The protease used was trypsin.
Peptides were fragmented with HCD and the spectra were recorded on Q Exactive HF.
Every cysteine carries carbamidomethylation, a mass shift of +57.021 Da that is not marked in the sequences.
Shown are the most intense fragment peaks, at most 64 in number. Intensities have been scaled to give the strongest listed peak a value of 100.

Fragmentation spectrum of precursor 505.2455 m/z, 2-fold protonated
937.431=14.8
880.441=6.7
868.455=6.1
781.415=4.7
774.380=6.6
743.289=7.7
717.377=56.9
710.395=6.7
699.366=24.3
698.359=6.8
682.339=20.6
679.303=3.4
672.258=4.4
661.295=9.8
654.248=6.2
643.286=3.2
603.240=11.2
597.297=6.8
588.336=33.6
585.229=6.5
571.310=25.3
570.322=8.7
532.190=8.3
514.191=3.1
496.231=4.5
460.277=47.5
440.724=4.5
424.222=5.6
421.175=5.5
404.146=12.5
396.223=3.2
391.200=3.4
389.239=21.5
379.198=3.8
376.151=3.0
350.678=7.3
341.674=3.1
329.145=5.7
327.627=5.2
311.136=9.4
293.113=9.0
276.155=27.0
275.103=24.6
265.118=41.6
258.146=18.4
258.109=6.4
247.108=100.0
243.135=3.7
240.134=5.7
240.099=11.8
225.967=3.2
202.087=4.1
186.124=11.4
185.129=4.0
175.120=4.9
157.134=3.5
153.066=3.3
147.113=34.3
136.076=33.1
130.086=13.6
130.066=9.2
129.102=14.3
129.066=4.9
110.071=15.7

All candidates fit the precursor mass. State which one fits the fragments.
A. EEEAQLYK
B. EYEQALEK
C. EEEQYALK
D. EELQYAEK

EYEQALEK (B). Looking at matched b and y ions, we get 3 for A, 9 for B, 3 for C and 4 for D.

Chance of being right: 0.99
Matched peaks:
717.377 y6
460.277 y4
265.118 a2
147.113 y1
588.336 y5
136.076 imm(Y)
276.155 y2
571.310 y5-NH3
275.103 b2-H2O
699.366 y6-H2O
389.239 y3
258.146 y2-H2O
129.102 y1-H2O
130.086 y1-NH3
404.146 b3-H2O
240.099 int(EQ-H2O)
603.240 b5-H2O
311.136 int(EQA-H2O)
293.113 b2
570.322 y5-H2O
350.678 y6-NH3^2+
880.441 y7
258.109 int(EQ)
329.145 int(EQA)
421.175 int(YEQ)
440.724 y7^2+
185.129 int(AL)
243.135 int(LE)
157.134 int(AL-CO)